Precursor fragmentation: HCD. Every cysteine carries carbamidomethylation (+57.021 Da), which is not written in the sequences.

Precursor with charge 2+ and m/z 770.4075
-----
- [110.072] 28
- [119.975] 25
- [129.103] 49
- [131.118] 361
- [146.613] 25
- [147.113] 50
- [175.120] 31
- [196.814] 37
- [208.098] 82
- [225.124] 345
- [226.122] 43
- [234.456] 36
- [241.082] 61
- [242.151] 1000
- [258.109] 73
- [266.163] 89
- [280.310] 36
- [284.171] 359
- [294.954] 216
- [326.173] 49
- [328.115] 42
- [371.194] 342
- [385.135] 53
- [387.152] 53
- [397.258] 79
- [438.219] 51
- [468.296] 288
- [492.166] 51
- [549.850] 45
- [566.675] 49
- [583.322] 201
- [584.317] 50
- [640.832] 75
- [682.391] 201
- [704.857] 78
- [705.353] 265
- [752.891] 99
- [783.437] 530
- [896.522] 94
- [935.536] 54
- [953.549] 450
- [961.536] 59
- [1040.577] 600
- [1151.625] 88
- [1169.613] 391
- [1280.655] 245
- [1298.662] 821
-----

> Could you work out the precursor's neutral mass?
That works out to 1538.800 Da: (m/z − 1.00728) × 2.

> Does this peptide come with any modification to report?
No, there is none to report.

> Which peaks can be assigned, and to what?
242.151: b2 | 1298.662: y12 | 1040.577: y10 | 783.437: y7 | 953.549: y9 | 1169.613: y11 | 284.171: y2 | 225.124: b2-NH3 | 371.194: b3 | 468.296: y4 | 705.353: y13-NH3 2+ | 1280.655: y12-H2O | 583.322: y5 | 682.391: y6 | 896.522: y8 | 266.163: y2-H2O | 397.258: y3 | 704.857: y13-H2O 2+ | 640.832: y12-H2O 2+ | 258.109: QE internal | 935.536: y9-H2O | 387.152: QEE internal | 147.113: y1 | 129.103: y1-H2O | 110.072: Imm-H

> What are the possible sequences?
LQEESGLTVDALHK [secure]